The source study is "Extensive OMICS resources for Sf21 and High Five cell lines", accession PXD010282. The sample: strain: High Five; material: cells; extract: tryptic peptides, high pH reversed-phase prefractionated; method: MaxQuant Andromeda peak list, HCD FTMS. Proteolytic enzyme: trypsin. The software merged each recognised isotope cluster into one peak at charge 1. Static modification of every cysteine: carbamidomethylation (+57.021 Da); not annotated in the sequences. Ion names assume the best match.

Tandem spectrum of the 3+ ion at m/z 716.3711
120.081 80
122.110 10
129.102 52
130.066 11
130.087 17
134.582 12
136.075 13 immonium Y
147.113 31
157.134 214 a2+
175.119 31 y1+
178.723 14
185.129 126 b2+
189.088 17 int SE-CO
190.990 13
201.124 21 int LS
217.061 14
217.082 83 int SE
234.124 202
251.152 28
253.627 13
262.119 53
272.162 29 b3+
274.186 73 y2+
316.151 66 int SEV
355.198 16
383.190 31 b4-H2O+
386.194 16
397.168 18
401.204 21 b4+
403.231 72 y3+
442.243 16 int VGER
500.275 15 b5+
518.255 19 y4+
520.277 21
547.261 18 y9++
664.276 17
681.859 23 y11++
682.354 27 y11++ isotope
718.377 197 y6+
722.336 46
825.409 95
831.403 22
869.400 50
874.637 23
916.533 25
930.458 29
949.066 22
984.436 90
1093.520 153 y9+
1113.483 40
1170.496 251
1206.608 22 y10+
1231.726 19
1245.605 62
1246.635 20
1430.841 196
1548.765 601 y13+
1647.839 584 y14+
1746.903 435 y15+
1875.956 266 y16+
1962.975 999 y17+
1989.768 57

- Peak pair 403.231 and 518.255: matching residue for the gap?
  Gap 115.024: aspartate (D), residue mass 115.027.

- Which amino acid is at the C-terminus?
  Residue: arginine (R).

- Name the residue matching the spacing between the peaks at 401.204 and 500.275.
  Peak-to-peak difference 99.071; matches valine (V), residue mass 99.068.

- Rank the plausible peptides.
  1. ALSEVVGERLPYDSLDEVR, probability 99%

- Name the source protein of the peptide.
  NADH-ubiquinone oxidoreductase 75 kDa subunit, mitochondrial (LOC113507638, A0A7E5WZL6, Trichoplusia ni), residues 634 to 652.

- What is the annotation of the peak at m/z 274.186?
  m/z 274.186 is y2+: the last 2 residues (VR), charge 1+.

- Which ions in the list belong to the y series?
  y1, y2, y3, y4, y6, y9, y10, y11, y13, y14, y15, y16 and y17.